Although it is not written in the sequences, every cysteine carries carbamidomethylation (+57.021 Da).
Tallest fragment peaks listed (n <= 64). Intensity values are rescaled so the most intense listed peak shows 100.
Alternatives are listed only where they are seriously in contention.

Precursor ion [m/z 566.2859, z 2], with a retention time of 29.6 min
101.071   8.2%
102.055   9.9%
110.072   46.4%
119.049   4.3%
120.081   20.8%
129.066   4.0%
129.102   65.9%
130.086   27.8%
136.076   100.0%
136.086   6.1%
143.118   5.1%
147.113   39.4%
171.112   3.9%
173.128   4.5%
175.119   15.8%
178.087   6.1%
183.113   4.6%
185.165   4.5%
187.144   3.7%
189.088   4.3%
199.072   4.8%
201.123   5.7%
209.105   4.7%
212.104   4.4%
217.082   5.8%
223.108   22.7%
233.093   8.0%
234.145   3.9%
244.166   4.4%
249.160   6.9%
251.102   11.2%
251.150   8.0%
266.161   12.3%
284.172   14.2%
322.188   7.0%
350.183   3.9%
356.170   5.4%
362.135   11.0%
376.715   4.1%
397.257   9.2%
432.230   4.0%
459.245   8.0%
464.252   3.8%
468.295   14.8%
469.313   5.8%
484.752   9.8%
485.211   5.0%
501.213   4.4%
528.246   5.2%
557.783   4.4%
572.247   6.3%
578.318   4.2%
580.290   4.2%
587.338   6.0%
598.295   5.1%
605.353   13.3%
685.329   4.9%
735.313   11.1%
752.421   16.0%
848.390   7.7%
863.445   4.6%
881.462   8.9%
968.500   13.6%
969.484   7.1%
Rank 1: YSEFHALHK
Match confidence: confident
Alternative assignments: -
Modified residues: none
Molecular formula: C53H74N14O14
Calculated monoisotopic mass: 1130.5509 Da
Matched intensity: 78%
Precursor neutral mass: 1130.557 Da
What each peak is: 147.113 = y1 +K, 284.172 = y2 +H, 397.257 = y3 +L, 468.295 = y4 +A, 605.353 = y5 +H, 752.421 = y6 +F, 376.715 = y6^2, 881.462 = y7 +E, 968.500 = y8 +S, 484.752 = y8^2, 251.102 = b2 +YS, 735.313 = b6, 848.390 = b7 +L, 129.102 = y1-18, 130.086 = y1-17, 266.161 = y2-18, 863.445 = y7-18, 432.230 = y7-18^2, 233.093 = b2-18, 362.135 = b3-18, 223.108 = a2, 189.088 = int SE-28, 199.072 = int SE-18, 209.105 = int HA, 217.082 = int SE, 251.150 = int LH, 322.188 = int HAL, 356.170 = int FHA, 459.245 = int HALH, 501.213 = int SEFH, 102.055 = imm E, 110.072 = imm H, 120.081 = imm F, 136.076 = imm Y

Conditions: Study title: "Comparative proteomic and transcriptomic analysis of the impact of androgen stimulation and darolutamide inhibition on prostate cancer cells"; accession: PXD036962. Species: Homo sapiens. Conditions of this sample: strain: VCaP; material: prostate cancer cell line. Digestion enzyme: trypsin. Mass spectrometer Q Exactive Plus, fragmentation HCD.